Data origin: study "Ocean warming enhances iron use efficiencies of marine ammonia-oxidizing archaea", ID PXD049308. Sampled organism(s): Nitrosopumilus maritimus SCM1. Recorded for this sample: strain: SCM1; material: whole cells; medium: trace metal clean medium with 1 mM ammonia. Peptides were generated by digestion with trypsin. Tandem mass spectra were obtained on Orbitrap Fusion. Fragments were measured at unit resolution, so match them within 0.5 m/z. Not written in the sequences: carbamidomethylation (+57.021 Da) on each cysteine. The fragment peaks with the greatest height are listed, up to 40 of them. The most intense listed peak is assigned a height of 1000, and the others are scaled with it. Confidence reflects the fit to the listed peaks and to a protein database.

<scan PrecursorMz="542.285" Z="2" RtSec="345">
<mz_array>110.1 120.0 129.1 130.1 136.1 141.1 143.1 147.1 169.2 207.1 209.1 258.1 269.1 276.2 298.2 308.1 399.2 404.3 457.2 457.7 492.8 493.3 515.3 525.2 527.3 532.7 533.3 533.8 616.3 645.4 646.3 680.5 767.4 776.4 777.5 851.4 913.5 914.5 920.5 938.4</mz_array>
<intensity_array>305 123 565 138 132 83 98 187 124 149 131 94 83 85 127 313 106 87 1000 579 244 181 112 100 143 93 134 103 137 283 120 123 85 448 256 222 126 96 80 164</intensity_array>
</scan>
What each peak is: [(457.2, "y7++"), (129.1, "y1-H2O+"), (776.4, "y6+"), (308.1, "b3+"), (110.1, "imm(H)"), (645.4, "y5+"), (777.5, "y6+ isotope"), (492.8, "y8++"), (147.1, "y1+"), (533.3, "prec-H2O++"), (913.5, "y7+"), (680.5, "b6+"), (646.3, "y5+ isotope"), (515.3, "y4-NH3+"), (143.1, "a2+"), (404.3, "y3+"), (276.2, "y2+"), (920.5, "b8-NH3+")]
ID: VAHMLQQEK 0.99
Elemental formula: C46H78N14O14S
Share of listed intensity explained: 59%
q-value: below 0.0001
Taxon: Nitrosopumilus maritimus